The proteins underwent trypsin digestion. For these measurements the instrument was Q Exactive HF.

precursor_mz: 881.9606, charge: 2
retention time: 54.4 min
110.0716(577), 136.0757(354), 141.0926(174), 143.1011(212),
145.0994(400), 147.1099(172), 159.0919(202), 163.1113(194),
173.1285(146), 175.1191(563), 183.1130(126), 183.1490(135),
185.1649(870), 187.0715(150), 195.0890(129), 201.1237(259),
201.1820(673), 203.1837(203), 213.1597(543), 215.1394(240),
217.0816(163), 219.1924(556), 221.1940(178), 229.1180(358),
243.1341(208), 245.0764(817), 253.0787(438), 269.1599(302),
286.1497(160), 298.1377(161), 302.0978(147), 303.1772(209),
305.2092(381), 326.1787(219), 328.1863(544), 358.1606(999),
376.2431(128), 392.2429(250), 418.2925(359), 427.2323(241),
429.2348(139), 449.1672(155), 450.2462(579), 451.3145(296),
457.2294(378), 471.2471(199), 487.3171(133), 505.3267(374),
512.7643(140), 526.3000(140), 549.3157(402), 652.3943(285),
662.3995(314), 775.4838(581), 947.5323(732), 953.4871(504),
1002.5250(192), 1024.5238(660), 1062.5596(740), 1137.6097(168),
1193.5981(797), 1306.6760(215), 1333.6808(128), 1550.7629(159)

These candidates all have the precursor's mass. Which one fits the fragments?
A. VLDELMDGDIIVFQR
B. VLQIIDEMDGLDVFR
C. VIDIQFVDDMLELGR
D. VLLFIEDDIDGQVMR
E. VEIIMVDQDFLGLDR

Answer: A
Match counts for b and y ions: 14 for A, 3 for B, 4 for C, 3 for D and 2 for E.

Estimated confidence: 99%
Interpreted peaks: 358.1606 (internal LDE), 185.1649 (a2), 1193.5981 (y10), 1062.5596 (y9), 947.5323 (y8), 775.4838 (y6), 450.2462 (y3), 175.1191 (y1), 328.1863 (b3), 213.1597 (b2), 549.3157 (y4), 457.2294 (b4), 662.3995 (y5), 1306.6760 (y11), 303.1772 (y2), 471.2471 (internal LDEL), 286.1497 (y2-NH3), 1550.7629 (y13), 429.2348 (a4)